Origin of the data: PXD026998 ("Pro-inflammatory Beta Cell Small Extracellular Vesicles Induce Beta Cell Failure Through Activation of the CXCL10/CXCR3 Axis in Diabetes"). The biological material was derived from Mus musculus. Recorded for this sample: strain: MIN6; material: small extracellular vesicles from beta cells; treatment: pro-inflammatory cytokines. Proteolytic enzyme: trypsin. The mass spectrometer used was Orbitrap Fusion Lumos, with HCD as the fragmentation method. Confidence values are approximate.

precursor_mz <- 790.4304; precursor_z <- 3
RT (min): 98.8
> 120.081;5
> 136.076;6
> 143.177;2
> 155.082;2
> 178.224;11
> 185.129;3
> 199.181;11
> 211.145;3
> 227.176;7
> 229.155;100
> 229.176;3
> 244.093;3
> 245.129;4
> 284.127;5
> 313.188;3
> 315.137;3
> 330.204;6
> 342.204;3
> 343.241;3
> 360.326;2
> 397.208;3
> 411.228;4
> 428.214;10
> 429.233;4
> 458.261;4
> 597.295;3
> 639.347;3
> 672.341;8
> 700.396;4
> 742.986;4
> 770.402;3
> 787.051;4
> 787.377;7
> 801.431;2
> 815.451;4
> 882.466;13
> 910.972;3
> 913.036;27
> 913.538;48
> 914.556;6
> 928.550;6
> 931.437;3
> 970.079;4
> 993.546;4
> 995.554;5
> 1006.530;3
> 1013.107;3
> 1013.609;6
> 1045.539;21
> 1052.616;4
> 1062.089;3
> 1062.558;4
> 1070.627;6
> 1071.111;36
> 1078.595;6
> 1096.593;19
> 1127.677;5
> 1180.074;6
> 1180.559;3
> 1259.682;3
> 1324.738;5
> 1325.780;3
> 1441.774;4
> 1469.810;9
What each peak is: 229.155 y2 +PL; 330.204 y3 +T; 815.451 y7; 1324.738 y12; 185.129 b2 +LA; 313.188 b3 +Q; 428.214 b4 +D; 672.341 b6 +PF; 882.466 b8 +PL; 1045.539 b9 +Y; 211.145 y2-18; 1062.558 b19-17^2; 284.127 PGE internal; 397.208 PGEL internal; 458.261 KDIT internal; 120.081 Imm-F; 136.076 Imm-Y
Best match: LAQDPFPLYPGELLEKDITPL 99%
Modified residues: none
Elemental formula: C112H173N23O33
Cleavages seen: 9 of 20
From protein: Major vault protein (Mvp, Q9EQK5)
Residues: 92-112
Species: Mus musculus
Measured neutral mass: 2368.269 Da
Order not fixed by the main ion series: L1-A2, P5-F6, P7-L8, P10-L14, E15-I18, P20-L21